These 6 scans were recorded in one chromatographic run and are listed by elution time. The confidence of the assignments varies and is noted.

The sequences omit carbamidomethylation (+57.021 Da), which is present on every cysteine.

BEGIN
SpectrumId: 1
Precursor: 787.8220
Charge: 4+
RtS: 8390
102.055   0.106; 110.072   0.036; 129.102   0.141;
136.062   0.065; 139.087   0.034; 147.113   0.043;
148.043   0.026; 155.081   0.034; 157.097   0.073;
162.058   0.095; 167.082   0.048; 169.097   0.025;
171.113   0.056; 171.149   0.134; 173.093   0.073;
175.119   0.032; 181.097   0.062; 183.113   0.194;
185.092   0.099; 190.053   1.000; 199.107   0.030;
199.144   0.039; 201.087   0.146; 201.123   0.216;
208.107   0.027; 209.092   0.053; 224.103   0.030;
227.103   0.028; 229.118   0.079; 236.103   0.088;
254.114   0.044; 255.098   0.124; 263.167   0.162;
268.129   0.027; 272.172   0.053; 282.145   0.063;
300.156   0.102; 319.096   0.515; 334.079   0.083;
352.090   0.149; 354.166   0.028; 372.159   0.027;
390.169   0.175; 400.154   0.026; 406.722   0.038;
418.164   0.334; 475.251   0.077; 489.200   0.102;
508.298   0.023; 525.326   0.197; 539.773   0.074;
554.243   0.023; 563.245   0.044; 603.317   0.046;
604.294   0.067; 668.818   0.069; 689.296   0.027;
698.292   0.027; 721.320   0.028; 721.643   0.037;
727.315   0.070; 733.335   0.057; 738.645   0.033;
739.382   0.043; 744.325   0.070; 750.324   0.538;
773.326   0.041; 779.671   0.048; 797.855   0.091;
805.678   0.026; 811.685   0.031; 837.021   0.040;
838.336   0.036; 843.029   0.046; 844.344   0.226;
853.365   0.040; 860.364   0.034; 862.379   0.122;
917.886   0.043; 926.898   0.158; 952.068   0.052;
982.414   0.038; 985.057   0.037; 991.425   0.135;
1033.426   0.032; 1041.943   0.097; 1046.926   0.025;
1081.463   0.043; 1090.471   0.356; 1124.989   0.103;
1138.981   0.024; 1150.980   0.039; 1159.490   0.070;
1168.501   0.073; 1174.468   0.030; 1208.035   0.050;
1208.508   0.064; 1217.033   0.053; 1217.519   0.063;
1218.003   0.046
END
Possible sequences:
1) [Acetyl]-M[Oxidation]EVAEPSS[Phospho]PTEEEEEEEEHSAEPRPR (prob. 90%)
2) [Acetyl]-M[Oxidation]EVAEPS[Phospho]SPTEEEEEEEEHSAEPRPR (prob. 5%)
The site of the modification is ambiguous.
Bonds covered: 20 of 25 | Protein: BRISC and BRCA1-A complex member 1 (BABAM1, Q9NWV8) | Position in protein: 1-26 | Organism: Homo sapiens | Observed mass: 3147.259 Da
Fragment matches (first sequence):
190.05: b1
319.10: b2
1090.47: y18 2+
418.16: b3
844.34: y21 3+
201.12: int EV-CO
525.33: y4
390.17: a3
263.17: y4 2+
926.90: y15 2+
352.09: int PSS[Phospho]
201.09: int AE
991.43: y16 2+
255.10: b2-CH4SO
862.38: y14 2+
102.06: Imm-E
1124.99: y19-H3PO4 2+
300.16: int EVA
489.20: b4
185.09: int PS
1041.94: y17 2+
162.06: a1
797.86: y13 2+
334.08: int PSS[Phospho]-H2O
229.12: int EV
475.25: y8 2+
539.77: y9 2+
173.09: int AE-CO
1168.50: y20-H3PO4 2+
157.10: int PS-CO
727.32: y18 3+
668.82: y11 2+
604.29: y10 2+
282.15: int EVA-H2O
181.10: int PT-H2O
733.34: y12 2+
171.11: int VA
272.17: y2
1217.03: y21-H3PO4 2+
209.09: int EP-H2O
167.08: int PS-H2O
1081.46: y18-H2O 2+
982.41: y16-H2O 2+
406.72: y7 2+
110.07: Imm-H
1033.43: y17-NH3 2+
175.12: y1
199.11: int PT
227.10: int EP
354.17: b3-CH4SO
400.15: b3-H2O
554.24: b5-CH4SO
508.30: y4-NH3

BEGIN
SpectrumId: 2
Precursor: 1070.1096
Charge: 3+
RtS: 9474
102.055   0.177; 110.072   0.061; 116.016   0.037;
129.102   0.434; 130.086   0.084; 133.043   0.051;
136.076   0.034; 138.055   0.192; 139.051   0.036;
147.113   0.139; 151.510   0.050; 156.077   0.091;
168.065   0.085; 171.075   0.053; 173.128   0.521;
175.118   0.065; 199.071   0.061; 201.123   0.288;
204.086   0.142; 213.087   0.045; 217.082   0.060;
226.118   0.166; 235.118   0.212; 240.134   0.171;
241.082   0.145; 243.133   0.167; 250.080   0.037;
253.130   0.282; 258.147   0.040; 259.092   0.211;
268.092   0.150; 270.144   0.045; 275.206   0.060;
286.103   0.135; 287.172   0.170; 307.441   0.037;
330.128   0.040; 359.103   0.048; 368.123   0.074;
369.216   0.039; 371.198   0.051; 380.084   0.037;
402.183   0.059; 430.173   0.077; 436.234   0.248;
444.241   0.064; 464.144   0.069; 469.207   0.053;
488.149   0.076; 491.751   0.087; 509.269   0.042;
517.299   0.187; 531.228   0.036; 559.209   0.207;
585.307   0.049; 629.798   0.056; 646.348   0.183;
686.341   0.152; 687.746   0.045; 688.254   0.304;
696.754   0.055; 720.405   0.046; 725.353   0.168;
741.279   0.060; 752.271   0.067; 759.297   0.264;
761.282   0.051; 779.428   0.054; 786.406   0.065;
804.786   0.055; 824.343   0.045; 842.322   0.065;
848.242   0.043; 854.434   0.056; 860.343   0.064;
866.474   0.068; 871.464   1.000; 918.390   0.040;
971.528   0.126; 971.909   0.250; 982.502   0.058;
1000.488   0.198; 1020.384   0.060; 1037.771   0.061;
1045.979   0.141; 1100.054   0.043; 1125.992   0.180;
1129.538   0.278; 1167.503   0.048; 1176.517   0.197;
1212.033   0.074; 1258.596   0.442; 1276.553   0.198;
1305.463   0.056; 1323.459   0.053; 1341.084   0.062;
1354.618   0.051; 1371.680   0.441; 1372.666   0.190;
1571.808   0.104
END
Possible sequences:
1) SIS[Phospho]CEEATCSDTSESILEEEPQENQKK (prob. 95%)
Bonds covered: 18 of 26 | Protein: Unconventional prefoldin RPB5 interactor 1 (URI1, O94763) | Position in protein: 440-466 | Organism: Homo sapiens | Observed mass: 3207.307 Da
Fragment matches:
871.46: y7
173.13: a2
1258.60: y10
1371.68: y11
129.10: y1-H2O
688.25: b6-H3PO4
201.12: b2
1129.54: y9
759.30: b7-H3PO4
436.23: y7 2+
259.09: int EE
559.21: b5-H3PO4
1276.55: y22 2+
1000.49: y8
1176.52: y20 2+
517.30: y4
646.35: y5
1125.99: y19 2+
102.06: Imm-E
725.35: int PQENQK
243.13: int LE
226.12: int PQ
686.34: y11 2+
241.08: int EE-H2O
1045.98: y18 2+
147.11: y1
1571.81: y13
491.75: y8-H2O 2+
130.09: y1-NH3
430.17: b4-H3PO4
368.12: b3
1212.03: y21 2+
464.14: int TCSD
786.41: y13 2+
860.34: b8-H3PO4
1341.08: y23 2+
199.07: int DT-H2O
217.08: int DT
275.21: y2
1020.38: b9-H3PO4
982.50: y8-H2O
854.43: y7-NH3
629.80: y10 2+
1323.46: b12-H3PO4
133.04: Imm-C(cam)
1167.50: y20-H2O 2+
270.14: b3-H3PO4
330.13: int EEA

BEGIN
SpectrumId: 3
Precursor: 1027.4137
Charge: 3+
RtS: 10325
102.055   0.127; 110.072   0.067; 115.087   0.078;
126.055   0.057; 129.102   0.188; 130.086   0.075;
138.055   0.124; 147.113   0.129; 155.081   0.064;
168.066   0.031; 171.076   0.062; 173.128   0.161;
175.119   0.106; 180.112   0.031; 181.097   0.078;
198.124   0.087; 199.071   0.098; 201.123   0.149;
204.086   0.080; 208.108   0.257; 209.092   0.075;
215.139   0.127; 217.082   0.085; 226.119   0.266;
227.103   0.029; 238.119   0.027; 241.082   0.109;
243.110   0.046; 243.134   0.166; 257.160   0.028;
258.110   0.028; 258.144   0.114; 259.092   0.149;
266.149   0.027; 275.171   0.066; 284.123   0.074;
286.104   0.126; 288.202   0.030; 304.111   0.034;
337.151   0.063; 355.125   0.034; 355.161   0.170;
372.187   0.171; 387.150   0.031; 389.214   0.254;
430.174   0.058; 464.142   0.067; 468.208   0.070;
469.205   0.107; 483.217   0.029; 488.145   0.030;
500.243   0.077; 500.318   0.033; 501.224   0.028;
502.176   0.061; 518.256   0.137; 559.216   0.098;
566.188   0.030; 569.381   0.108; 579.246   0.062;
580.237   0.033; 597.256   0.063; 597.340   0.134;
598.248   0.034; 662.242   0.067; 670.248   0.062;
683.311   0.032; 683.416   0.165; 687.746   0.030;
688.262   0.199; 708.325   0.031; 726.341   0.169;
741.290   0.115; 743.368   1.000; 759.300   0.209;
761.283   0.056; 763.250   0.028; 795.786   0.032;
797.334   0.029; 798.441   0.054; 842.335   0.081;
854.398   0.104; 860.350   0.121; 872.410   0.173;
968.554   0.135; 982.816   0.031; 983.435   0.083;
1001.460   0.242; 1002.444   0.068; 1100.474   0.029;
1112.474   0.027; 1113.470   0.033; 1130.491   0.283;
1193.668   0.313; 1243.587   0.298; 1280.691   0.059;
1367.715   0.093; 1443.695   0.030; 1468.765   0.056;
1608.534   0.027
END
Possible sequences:
1) SIS[Phospho]CEEATCSDTSESILEEEPQENQK (prob. 70%)
2) SISCEEATCS[Phospho]DTSESILEEEPQENQK (prob. 10%)
3) SISCEEATCSDT[Phospho]SESILEEEPQENQK (prob. 5%)
4) SISCEEAT[Phospho]CSDTSESILEEEPQENQK (prob. 5%)
The site of the modification is ambiguous.
Protein: Unconventional prefoldin RPB5 interactor 1 (URI1, O94763) | Position in protein: 440-465 | Organism: Homo sapiens | Observed mass: 3079.219 Da
Fragment matches (first sequence):
743.37: y6
1243.59: y10
1130.49: y9
226.12: int PQ
389.21: y3
1001.46: y8
759.30: b7-H3PO4
688.26: b6-H3PO4
129.10: y1-H2O
872.41: y7
372.19: y6 2+
355.16: int EPQ
726.34: y6-NH3
243.13: int LE
173.13: a2
201.12: b2
259.09: int EE
518.26: y4
147.11: y1
215.14: int LE-CO
102.06: Imm-E
286.10: int SDT-H2O
860.35: b8-H3PO4
258.14: y2-NH3
241.08: int EE-H2O
469.21: int PQEN
854.40: y7-H2O
559.22: b5-H3PO4
199.07: int DT-H2O
198.12: int PQ-CO
217.08: int DT
983.44: y8-H2O
500.24: y4-H2O
209.09: int EP-H2O
130.09: y1-NH3
464.14: int TCSD
275.17: y2
337.15: int EPQ-H2O
430.17: b4-H3PO4
243.11: int NQ
304.11: int SDT
1113.47: y9-NH3
1443.70: y12
227.10: int EP
257.16: y2-H2O
258.11: int QE
501.22: y8 2+
1112.47: y19 2+

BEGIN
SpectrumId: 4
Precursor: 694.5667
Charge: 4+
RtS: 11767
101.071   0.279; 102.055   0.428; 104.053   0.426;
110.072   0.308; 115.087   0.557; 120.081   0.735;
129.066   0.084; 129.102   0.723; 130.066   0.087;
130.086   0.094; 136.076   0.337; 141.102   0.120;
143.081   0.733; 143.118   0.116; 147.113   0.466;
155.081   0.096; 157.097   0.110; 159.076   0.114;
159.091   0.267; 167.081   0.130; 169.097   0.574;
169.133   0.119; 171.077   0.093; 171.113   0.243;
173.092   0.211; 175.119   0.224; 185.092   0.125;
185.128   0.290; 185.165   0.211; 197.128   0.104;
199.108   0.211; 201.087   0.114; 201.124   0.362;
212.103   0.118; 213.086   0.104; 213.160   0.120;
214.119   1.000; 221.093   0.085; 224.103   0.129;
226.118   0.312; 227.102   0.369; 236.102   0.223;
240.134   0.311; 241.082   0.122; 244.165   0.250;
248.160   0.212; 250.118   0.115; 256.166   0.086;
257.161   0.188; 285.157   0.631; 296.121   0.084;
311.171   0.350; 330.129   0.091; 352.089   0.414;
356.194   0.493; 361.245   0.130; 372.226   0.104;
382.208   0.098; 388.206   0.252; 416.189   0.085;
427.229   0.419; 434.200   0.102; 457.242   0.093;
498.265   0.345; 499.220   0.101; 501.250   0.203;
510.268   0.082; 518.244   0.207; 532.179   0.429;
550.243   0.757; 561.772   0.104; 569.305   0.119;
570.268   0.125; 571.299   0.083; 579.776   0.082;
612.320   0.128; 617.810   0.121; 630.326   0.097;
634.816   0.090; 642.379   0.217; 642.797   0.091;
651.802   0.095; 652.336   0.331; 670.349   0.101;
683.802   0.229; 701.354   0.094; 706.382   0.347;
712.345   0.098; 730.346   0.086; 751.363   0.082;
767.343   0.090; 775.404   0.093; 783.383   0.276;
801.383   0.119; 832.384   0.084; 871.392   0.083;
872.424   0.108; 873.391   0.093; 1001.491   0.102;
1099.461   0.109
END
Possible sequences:
1) AAAAAAAATMALAAPSS[Phospho]PTPES[Phospho]PTM[Oxidation]LTK (prob. 70%)
2) AAAAAAAATMALAAPSSPT[Phospho]PES[Phospho]PTM[Oxidation]LTK (prob. 25%)
The site of the modification is ambiguous.
Protein: Inner centromere protein (INCENP, Q9NQS7) | Position in protein: 127-154 | Organism: Homo sapiens | Observed mass: 2774.238 Da
Fragment matches (first sequence):
214.12: b3
550.24: y9 2+
143.08: b2
129.10: y1-H2O
285.16: b4
115.09: a2
356.19: b5
147.11: y1
102.06: Imm-E
104.05: Imm-M
427.23: b6
352.09: int PSS[Phospho]
706.38: y6
498.27: b7
652.34: b9-H2O
240.13: int AAP
783.38: b10-H2O
388.21: y7-H3PO4 2+
683.80: y12-H3PO4 2+
642.38: y6-CH4SO
248.16: y2
518.24: y9-CH4SO 2+
501.25: y9-H3PO4 2+
257.16: a4
361.25: y3
569.31: b8
801.38: b10
1099.46: y9
872.42: b11
1001.49: y9-H3PO4
670.35: b9
130.09: y1-NH3
873.39: y7
775.40: y7-H3PO4
256.17: int ALA

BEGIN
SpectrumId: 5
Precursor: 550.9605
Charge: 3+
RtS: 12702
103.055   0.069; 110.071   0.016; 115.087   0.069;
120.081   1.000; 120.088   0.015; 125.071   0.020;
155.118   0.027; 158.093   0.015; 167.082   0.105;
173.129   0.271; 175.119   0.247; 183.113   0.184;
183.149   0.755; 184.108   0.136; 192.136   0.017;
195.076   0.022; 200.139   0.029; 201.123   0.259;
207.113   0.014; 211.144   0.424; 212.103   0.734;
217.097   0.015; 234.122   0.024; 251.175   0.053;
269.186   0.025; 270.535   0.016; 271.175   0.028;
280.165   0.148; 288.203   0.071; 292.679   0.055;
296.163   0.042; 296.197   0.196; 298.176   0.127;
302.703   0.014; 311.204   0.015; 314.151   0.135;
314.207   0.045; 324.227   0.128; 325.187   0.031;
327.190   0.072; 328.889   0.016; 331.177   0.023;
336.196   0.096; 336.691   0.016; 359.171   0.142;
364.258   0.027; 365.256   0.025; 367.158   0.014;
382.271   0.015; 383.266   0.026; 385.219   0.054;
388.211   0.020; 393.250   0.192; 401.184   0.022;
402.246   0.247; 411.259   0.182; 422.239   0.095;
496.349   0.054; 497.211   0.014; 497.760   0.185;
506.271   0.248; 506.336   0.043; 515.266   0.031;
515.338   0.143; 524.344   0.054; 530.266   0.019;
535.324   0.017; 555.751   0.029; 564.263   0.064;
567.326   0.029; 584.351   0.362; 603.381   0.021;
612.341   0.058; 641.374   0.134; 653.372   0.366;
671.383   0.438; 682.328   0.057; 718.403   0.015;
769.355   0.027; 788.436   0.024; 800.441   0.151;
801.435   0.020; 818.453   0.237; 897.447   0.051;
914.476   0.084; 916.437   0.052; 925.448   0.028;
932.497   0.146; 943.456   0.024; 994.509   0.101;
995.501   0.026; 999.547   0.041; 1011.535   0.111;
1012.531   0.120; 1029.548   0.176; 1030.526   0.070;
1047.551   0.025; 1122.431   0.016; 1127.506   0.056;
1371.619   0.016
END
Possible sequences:
1) ISLPLPNFSS[Phospho]LNLR (prob. 99%)
Bonds covered: 10 of 13 | Protein: Vimentin (VIM, P08670) | Position in protein: 411-424 | Organism: Homo sapiens | Observed mass: 1649.860 Da
Fragment matches:
120.08: Imm-F
183.15: int LP-CO
212.10: int PN
671.38: y6-H3PO4
211.14: int LP
584.35: y5-H3PO4
173.13: a2
201.12: b2
402.25: y3
175.12: y1
818.45: y7-H3PO4
296.20: b3-H2O
393.25: b4-H2O
183.11: b2-H2O
411.26: b4
1029.55: y9-H3PO4
280.17: int SLP-H2O
932.50: y8-H3PO4
359.17: int PNF
184.11: int PN-CO
324.23: int LPL
298.18: int SLP
336.20: y6-H3PO4 2+
422.24: int PLPN
288.20: y2
564.26: y9 2+
682.33: y5
292.68: y5-H3PO4 2+
385.22: y3-NH3
496.35: a5
524.34: b5
916.44: y7
314.21: b3
506.34: b5-H2O
325.19: int LPN
555.75: y9-NH3 2+
271.18: y2-NH3
769.36: y6
383.27: a4
603.38: b6-H2O
158.09: y1-NH3

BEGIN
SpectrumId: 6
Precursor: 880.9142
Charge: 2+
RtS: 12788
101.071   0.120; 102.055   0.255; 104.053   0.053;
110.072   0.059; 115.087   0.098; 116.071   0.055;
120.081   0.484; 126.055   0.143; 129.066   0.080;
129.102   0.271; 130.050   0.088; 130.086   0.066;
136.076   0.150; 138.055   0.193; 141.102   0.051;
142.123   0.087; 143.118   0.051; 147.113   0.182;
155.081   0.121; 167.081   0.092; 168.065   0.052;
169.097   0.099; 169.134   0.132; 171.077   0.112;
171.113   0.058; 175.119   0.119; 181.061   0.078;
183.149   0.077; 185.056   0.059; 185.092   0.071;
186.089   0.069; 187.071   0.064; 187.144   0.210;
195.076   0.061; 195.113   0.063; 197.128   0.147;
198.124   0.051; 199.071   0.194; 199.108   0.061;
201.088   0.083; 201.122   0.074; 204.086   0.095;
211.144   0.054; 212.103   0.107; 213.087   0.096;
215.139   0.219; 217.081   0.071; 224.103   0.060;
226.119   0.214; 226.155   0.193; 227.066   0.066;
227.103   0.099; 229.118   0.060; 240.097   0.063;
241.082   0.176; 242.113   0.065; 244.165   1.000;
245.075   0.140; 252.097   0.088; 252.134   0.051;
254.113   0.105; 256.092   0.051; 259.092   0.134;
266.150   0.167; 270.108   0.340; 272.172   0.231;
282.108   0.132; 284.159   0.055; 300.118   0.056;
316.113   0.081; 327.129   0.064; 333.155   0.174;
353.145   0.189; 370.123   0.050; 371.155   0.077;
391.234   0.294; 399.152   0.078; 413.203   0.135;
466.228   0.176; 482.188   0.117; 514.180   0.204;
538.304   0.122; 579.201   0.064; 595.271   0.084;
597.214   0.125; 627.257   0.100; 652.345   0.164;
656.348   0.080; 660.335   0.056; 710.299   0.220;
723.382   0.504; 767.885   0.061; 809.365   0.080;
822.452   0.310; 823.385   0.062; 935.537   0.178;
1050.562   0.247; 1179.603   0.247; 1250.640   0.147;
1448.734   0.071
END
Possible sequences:
1) ITS[Phospho]EAEDLVANFFPK (prob. 90%)
2) IT[Phospho]SEAEDLVANFFPK (prob. 10%)
The site of the modification is ambiguous.
Bonds covered: 12 of 14 | Protein: Proteasome activator complex subunit 3 (PSME3, P61289) | Position in protein: 22-36 | Organism: Homo sapiens | Observed mass: 1759.814 Da
Fragment matches (first sequence):
244.17: y2
723.38: y6
120.08: Imm-F
822.45: y7
391.23: y3
129.10: y1-H2O
102.06: Imm-E
1179.60: y10
1050.56: y9
215.14: b2
187.14: a2
226.16: y2-H2O
147.11: y1
935.54: y8
333.16: int ANF
652.35: y5
1250.64: y11
197.13: b2-H2O
413.20: b4-H3PO4
538.30: y4
316.11: int AED
130.09: y1-NH3
284.16: b3-H3PO4

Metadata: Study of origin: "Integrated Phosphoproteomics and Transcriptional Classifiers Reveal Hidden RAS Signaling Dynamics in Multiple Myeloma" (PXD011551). The analysed material came from Homo sapiens. The digestion used trypsin. Instrument used: Q Exactive Plus. Fragmentation used: HCD.